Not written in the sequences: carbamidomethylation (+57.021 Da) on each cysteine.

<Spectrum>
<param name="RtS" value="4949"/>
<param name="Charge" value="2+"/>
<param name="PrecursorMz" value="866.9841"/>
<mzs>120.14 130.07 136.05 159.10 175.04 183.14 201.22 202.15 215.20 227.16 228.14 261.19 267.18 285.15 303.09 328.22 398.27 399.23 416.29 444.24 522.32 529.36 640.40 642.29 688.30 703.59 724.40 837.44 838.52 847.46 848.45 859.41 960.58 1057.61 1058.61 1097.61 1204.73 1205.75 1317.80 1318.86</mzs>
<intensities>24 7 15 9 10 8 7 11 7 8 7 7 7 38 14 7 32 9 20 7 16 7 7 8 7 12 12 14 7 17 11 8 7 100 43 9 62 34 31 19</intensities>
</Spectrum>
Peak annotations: 175.04 y1 | 522.32 y4 | 847.46 y7 | 960.58 y8 | 1057.61 y9 | 1204.73 y10 | 1317.80 y11 | 202.15 b2 | 303.09 b3 | 416.29 b4 | 529.36 b5 | 285.15 b3-H2O | 398.27 b4-H2O | 120.14 imm F | 848.45 y7 isotope | 1058.61 y9 isotope | 1205.75 y10 isotope | 1318.86 y11 isotope
Possible peptides:
1) NSTIIFPLPIDFISR, 65%
2) NSTIIFPLPIDFLSR, 35%

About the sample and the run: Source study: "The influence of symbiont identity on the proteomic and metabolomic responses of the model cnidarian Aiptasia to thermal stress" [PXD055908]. Sample origin: Exaiptasia diaphana. Recorded for this sample: material: host tissue fraction (symbionts removed). Peptides were produced with trypsin as the protease. Peptides were fragmented with HCD and the spectra were recorded on Orbitrap Fusion Lumos. Low-resolution MS/MS; allow 0.5 m/z on fragment masses.